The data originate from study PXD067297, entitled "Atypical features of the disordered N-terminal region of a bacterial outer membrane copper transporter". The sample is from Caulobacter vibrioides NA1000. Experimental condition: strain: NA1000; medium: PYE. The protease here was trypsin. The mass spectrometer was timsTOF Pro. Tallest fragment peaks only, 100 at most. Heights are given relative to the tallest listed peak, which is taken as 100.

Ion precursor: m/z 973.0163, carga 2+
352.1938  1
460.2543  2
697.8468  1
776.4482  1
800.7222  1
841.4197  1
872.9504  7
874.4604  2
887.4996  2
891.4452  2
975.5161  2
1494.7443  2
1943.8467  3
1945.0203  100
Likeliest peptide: TVHITSHDPAPPPVSYVK
Estimated confidence: about even
Precursor neutral mass: 1944.018 Da
Ion assignments: b16-H2O++ 841.42, y16++ 872.95, b8 891.45, y14 1494.74, p 1945.02